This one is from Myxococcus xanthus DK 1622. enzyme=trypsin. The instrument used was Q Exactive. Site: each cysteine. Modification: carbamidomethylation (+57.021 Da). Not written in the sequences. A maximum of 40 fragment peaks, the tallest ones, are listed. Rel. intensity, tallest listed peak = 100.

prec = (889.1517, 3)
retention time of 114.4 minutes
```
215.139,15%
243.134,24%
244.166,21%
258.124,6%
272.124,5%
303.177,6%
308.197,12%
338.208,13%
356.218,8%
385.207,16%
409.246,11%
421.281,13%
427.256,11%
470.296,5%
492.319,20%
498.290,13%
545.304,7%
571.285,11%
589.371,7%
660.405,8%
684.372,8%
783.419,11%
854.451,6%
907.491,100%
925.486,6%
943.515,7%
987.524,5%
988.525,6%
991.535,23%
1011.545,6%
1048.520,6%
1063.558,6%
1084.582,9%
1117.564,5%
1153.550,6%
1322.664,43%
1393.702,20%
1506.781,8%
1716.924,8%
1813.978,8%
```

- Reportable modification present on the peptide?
  Modifications to report: none.

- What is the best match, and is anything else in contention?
  ELLAAWPAPPLLAPYHAFYLGQAR
Certainty: firm

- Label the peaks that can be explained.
    215.14 a2
  243.13 b2
  258.12 int AW
  308.20 int PPL
  338.21 b3-H2O
  356.22 b3
  409.25 b4-H2O
  421.28 int PPLL
  427.26 b4
  470.30 a5
  492.32 int PPLLA
  498.29 b5
  589.37 int PAPPLL
  684.37 b6
  854.45 y7
  907.49 y16^2+
  925.49 y8
  991.54 y18^2+
  1084.58 y19^2+
  1322.66 y11
  1393.70 y12
  1506.78 y13
  1716.92 y15
  1813.98 y16

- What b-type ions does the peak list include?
  b2, b3, b4, b5 and b6.